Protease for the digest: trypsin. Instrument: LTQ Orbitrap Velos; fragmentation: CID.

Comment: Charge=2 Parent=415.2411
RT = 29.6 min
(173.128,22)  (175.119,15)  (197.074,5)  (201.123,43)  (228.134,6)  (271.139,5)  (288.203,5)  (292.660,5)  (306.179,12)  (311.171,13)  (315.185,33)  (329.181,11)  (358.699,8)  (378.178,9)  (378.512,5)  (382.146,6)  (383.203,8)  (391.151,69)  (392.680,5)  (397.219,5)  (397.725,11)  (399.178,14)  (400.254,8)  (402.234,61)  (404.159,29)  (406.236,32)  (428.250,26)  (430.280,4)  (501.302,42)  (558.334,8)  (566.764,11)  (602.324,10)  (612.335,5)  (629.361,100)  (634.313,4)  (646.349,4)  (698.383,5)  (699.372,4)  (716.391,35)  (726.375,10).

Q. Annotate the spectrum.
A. 402.234 y_4+, 501.302 y_5+, 629.361 y_6+, 315.185 y_6++, 716.391 y_7+, 358.699 y_7++, 201.123 b_2+, 329.181 b_3+, 428.250 b_4+, 612.335 y_6-NH3+, 306.179 y_6-H2O++, 698.383 y_7-H2O+, 699.372 y_7-NH3+, 311.171 b_3-H2O+, 173.128 a_2+, 400.254 a_4+, 406.236 prec-H2O++, 228.134 internal QV

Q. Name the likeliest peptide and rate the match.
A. ISQVPTGK
Assignment confidence: very high, 98%
Other contenders: none

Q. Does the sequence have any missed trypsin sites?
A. The peptide contains none.

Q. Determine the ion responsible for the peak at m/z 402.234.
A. m/z 402.234 corresponds to y_4+, i.e. the last 4 residues (PTGK), charge 1+.